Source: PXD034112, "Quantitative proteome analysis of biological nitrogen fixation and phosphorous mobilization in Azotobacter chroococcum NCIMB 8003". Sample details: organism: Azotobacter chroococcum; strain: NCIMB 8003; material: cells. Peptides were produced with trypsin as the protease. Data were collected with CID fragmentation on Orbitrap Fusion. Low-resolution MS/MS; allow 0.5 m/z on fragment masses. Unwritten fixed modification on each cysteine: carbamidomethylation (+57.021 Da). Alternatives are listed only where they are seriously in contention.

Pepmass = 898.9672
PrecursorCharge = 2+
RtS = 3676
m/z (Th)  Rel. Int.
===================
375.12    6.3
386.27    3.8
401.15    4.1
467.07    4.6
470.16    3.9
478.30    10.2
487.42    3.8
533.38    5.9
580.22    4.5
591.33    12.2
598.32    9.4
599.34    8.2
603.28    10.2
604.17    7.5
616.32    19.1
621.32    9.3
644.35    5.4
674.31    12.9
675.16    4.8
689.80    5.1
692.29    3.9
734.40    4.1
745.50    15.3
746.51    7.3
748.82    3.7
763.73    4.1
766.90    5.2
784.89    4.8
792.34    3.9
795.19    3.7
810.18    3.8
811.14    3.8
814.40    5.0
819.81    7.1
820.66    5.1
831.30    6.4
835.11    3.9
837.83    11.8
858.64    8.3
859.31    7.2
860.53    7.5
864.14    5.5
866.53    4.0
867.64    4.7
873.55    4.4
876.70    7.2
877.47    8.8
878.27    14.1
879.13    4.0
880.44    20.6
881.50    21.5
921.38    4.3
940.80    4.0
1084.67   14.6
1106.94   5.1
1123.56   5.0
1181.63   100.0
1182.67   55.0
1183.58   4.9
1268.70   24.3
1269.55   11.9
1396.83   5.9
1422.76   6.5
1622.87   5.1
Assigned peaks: 375.12 = y3 +AER, 603.28 = y5 +DI, 674.31 = y6 +A, 745.50 = y7 +A, 858.64 = y8 +L, 1084.67 = y10 +PE, 1181.63 = y11 +P, 591.33 = y11^2+, 1268.70 = y12 +S, 1396.83 = y13 +Q, 401.15 = b4, 616.32 = b6 +QS, 1123.56 = b11, 1422.76 = b14 +ADI, 1622.87 = b16 +AE, 598.32 = b6-H2O, 792.34 = b8-H2O, 921.38 = b9-H2O, 675.16 = y6 M+1, 746.51 = y7 M+1, 1182.67 = y11 M+1, 1269.55 = y12 M+1
Matches:
- SALEQSPPELAADIAER (confident, 99%)
Modifications: none
Calculated monoisotopic mass: 1795.8952 Da
Precursor mass error: +13.7 ppm
Intensity explained: 56%
Cleavages seen: 10 of 16
Precursor neutral mass: 1795.920 Da
Residues the ladder does not order: S1-E4, P8-E9, D13-I14, A15-E16